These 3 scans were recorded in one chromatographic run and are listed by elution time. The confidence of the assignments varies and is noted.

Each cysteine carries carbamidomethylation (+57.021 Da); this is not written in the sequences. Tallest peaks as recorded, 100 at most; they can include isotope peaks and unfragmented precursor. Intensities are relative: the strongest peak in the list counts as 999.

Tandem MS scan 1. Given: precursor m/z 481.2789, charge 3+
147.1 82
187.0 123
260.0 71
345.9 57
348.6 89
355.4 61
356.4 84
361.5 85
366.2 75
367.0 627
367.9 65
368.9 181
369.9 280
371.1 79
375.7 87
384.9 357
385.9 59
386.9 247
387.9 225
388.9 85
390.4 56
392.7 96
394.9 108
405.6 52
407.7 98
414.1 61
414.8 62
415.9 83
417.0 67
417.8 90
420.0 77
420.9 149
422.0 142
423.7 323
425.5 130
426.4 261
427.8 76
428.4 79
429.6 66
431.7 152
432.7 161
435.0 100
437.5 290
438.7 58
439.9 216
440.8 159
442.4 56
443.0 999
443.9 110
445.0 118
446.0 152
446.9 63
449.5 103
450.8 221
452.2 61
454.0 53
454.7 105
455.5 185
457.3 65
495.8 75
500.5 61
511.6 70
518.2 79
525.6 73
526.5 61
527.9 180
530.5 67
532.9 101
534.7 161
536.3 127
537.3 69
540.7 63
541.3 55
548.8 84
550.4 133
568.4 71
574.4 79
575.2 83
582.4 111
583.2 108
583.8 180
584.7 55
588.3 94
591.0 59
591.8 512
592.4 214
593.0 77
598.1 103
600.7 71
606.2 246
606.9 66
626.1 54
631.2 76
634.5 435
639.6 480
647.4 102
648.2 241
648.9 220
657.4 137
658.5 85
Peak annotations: 147.1: y1 +Q, 407.7: y7^2, 367.0: y9^3 +QR, 443.0: y11^3 +VE, 392.7: b6^2, 527.9: b9^2 +AAK, 591.8: b10^2 +K, 639.6: b11-18^2
Candidate: DVEQRRAAKKLQ
Certainty: very low

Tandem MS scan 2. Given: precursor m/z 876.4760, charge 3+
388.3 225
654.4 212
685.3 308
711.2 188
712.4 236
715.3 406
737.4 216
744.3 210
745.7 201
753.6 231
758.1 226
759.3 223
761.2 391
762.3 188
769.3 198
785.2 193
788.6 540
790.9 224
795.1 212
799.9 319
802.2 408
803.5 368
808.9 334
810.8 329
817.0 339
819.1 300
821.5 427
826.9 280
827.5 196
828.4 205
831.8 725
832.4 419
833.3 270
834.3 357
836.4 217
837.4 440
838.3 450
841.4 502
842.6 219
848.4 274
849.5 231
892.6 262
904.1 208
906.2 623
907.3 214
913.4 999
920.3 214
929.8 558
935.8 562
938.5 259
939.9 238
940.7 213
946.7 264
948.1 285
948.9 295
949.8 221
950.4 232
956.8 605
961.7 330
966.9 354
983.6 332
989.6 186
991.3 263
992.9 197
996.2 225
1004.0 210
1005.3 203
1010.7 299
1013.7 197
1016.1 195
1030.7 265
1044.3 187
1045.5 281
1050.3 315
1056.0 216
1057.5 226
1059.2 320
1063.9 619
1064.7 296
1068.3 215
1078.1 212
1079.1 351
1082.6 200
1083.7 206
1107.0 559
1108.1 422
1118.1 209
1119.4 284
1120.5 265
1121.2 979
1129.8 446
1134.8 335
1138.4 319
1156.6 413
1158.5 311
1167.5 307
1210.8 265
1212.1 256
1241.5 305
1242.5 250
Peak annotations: 388.3: y3 +KQL, 1057.5: y9, 827.5: b8, 1241.5: b12, 1063.9: b20^2, 1242.5: b12+i
Candidate: [+42.0106]-AEGNKAVDLTSLSLEQLSEVIKQL
Certainty: fairly high

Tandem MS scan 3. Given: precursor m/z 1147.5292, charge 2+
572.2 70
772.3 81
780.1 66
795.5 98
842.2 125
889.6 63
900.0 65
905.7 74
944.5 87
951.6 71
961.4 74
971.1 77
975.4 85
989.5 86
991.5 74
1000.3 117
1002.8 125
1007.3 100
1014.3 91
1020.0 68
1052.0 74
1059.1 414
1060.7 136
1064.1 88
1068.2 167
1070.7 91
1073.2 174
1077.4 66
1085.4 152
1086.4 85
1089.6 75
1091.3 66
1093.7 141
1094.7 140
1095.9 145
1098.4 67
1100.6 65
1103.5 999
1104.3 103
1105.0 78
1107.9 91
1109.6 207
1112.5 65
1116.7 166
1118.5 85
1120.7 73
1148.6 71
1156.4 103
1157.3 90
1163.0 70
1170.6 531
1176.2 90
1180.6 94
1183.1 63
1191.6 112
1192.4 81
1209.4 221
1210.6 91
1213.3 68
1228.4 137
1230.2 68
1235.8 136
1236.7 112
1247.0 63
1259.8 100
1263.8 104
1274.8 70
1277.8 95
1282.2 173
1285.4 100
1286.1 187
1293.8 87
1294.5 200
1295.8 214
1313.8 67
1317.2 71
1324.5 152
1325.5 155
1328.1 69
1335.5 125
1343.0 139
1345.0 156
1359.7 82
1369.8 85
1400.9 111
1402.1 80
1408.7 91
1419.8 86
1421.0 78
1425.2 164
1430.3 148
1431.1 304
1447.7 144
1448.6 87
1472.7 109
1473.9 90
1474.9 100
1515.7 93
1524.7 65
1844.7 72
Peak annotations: 842.2: y7, 1085.4: y9 +NE, 1156.4: y10 +A, 1324.5: y12 +AP, 1209.4: b11, 1191.6: b11-18, 1086.4: y9+i, 1157.3: y10+i, 1210.6: b11+i, 1325.5: y12+i
Candidate: ISENYTFDAPANELYATFLD
Certainty: very low
Alternative assignments: DISENYTFDAPANELYATFL (very low)

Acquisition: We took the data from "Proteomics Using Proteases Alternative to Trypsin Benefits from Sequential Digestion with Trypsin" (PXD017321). Sample from Schizosaccharomyces pombe OY26. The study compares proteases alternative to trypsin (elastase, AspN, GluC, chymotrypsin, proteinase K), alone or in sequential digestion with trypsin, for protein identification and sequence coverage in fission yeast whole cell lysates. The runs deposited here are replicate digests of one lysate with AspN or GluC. Peptides were generated by digestion with Asp-N. Mass spectrometer: LTQ Orbitrap Elite. Fragmentation method: CID. Fragment masses are of low resolution, good to about 0.5 m/z.